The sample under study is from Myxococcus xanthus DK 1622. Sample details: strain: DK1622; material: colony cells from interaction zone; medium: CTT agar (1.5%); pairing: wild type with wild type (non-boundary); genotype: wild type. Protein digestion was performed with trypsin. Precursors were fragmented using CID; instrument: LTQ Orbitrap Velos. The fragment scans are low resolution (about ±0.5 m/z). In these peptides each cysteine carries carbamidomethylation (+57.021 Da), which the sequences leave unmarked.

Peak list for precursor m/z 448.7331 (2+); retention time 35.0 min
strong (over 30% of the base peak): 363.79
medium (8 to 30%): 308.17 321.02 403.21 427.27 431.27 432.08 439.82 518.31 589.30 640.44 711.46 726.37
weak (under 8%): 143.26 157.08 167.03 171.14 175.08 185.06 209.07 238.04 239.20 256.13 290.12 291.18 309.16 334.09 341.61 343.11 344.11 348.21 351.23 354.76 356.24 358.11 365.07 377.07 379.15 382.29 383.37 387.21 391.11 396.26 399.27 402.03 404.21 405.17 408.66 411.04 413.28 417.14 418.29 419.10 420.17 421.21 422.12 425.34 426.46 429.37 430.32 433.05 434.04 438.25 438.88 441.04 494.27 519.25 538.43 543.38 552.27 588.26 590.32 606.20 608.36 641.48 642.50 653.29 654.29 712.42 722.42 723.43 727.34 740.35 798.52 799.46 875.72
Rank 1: AVHADIDR (prob. 99%)
Chemical formula: C37H61N13O13 | Mass error: +0.5 ppm | Explained intensity: 52% | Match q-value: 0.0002 | Protein match: L-erythro-3,5-diaminohexanoate dehydrogenase N-terminal domain-containing protein (MXAN_4391, Q1D459)
Ions assigned: 175.08: y1; 403.21: y3; 518.31: y4; 589.30: y5; 726.37: y6; 363.79: y6^2+; 413.28: y7^2+; 308.17: b3; 379.15: b4; 494.27: b5; 722.42: b7; 439.82: p-H2O^2+; 519.25: y4 isotope; 590.32: y5 isotope; 723.43: b7 isotope; 727.34: y6 isotope